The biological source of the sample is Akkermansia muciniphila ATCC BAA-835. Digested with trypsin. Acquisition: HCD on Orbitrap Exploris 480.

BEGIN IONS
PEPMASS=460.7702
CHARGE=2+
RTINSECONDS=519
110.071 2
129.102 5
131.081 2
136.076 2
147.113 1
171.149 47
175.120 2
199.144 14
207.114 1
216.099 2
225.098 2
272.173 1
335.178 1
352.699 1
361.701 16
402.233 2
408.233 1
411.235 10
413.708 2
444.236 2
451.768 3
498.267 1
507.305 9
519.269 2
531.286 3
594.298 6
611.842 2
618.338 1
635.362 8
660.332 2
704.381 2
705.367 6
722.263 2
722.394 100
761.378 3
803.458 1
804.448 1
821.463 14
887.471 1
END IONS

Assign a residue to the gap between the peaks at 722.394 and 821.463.
A gap of 99.069 fits valine (V), residue mass 99.068.

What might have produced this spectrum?
VVSQFRGK
Estimated probability: 99%

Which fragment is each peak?
- 722.394: y6
- 171.149: a2
- 361.701: y6++
- 199.144: b2
- 821.463: y7
- 411.235: y7++
- 507.305: y4
- 635.362: y5
- 705.367: y6-NH3
- 129.102: y1-H2O
- 451.768: prec-H2O++
- 704.381: y6-H2O
- 402.233: y7-H2O++
- 216.099: int. SQ
- 519.269: int. SQFR
- 618.338: y5-NH3
- 147.113: y1
- 803.458: y7-H2O
- 352.699: y6-H2O++

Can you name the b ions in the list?
b2.

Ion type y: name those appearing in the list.
y1, y4, y5, y6 and y7.

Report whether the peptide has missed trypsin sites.
Missed cleavage count: 1; located after R6.